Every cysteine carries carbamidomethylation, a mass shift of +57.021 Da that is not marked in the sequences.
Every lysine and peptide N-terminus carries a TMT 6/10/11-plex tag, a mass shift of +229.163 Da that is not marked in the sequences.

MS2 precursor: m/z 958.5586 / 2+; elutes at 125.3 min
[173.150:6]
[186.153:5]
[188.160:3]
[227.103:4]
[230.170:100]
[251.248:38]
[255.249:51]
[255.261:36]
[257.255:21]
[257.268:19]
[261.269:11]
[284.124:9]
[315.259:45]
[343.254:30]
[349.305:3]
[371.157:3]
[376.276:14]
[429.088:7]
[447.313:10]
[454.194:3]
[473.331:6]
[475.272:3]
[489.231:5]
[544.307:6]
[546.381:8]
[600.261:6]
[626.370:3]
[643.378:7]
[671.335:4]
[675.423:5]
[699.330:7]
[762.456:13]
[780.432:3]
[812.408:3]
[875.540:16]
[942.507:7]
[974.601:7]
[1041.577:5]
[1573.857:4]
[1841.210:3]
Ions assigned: 230.170 (tag ion); 284.124 (int. PGE); 315.259 (a1); 343.254 (b1); 371.157 (int. PGES); 376.276 (y1); 447.313 (y2); 546.381 (y3); 600.261 (int. PGESTQ); 626.370 (b4); 675.423 (y4); 762.456 (y5); 875.540 (y6); 942.507 (b7); 974.601 (y7); 1041.577 (b8); 1573.857 (y13)
Call: IPGESTQVLSEVAK
Estimated confidence: 99%
Modified residues: only the fixed ones; Chemical formula: C79[13C]8H148N18[15N]2O27; Calculated monoisotopic mass: 1915.1032 Da; Backbone bonds with an ion: 9 of 13; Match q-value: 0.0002; Measured neutral mass: 1915.103 Da

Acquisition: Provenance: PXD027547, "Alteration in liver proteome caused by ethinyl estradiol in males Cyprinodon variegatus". The sample originates from Cyprinodon variegatus. Sample conditions: run type: fraction series; material: liver; sex: male; TMT mix: 5 ethinyl estradiol 100 ng/L pools and 5 solvent control (DMSO) pools; time: 7 days exposure. Proteolysis: trypsin. Recorded on LTQ Orbitrap Elite.